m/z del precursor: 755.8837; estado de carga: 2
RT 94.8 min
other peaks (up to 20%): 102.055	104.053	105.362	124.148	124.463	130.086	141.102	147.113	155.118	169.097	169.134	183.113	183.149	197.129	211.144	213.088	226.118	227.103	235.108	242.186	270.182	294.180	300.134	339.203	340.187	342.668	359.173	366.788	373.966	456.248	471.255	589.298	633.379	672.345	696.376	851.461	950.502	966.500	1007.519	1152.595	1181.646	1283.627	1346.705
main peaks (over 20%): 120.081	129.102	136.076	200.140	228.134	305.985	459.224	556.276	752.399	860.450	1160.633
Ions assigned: 147.113 [y1]; 294.180 [y2]; 556.276 [y4]; 752.399 [y6]; 851.461 [y7]; 966.500 [y8]; 1152.595 [y10]; 1283.627 [y11]; 228.134 [b2]; 359.173 [b3]; 129.102 [y1-18]; 130.086 [y1-17]; 200.140 [a2]; 169.134 [VP-28 internal]; 197.129 [VP internal]; 459.224 [PVFD internal]; 104.053 [M immonium]; 120.081 [F immonium]
Ranking:
* NIMSVDVPVFDFK - 0.99
Mods: none
Chemical formula: C70H107N15O20S
Calculated monoisotopic mass: 1509.7538 Da
Error: -0.6 ppm
Intensity explained: 57%
Bonds covered: 8 of 12
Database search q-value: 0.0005
Protein: V-type ATP synthase subunit D (atpD, Q184E4)
Position in protein: 97-109
Protein's organism: Clostridioides difficile
Precursor neutral mass: 1509.753 Da
Residues the ladder does not order: N1-I2, S4-V5, P8-V9, F10-D11

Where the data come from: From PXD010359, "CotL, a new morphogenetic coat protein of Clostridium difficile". The sample was taken from Clostridioides difficile 630. Experimental condition: strain: 630; material: spores; extract: total spore proteins, urea 8 M. The peptides result from digestion with trypsin. The mass spectrometer used was Q Exactive HF, with HCD as the fragmentation method.